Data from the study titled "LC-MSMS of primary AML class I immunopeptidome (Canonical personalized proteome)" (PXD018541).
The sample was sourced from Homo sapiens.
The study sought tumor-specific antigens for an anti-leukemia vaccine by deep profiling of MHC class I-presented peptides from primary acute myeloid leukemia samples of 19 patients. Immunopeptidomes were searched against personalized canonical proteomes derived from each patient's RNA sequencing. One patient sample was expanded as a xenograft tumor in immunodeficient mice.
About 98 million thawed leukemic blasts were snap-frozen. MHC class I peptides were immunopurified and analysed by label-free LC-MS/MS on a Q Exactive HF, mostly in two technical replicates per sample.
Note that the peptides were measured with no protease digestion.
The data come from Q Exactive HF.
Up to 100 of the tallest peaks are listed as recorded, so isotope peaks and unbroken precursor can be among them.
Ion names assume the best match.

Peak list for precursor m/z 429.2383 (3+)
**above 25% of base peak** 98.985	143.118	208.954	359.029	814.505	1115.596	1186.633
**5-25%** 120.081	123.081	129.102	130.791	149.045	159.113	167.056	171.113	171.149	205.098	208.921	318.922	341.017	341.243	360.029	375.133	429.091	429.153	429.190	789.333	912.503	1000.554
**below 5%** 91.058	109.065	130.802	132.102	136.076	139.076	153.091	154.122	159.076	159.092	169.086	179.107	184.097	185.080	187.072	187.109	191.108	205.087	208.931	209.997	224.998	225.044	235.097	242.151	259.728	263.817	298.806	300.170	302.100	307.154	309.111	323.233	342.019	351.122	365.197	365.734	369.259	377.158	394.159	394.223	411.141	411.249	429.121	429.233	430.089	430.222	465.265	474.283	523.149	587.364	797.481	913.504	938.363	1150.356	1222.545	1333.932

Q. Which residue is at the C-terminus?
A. Tryptophan, W.

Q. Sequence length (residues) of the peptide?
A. 11 residues long.

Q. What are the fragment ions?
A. 143.118: a2, 159.092: immonium W, 171.113: b2, 205.098: y1, 300.170: y2-H2O, 302.100: GED internal, 465.265: y7(2+), 474.283: y3, 587.364: y4, 797.481: y6-NH3, 814.505: y6, 912.503: y7-NH3, 913.504: y7-NH3 iso1, 1115.596: y9, 1186.633: y10

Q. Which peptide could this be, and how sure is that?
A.
#1 VAGEDARIRLW (confidence 0.99)

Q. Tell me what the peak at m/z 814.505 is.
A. m/z 814.505 is assigned as y6, that is, the last 6 residues (ARIRLW), charge 1+.

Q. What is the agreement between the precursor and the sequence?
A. Using the theoretical m/z of 429.2386, one obtains an error of -0.6 ppm.

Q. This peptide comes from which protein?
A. Coronin-7 (CORO7, P57737), residues 562 to 572.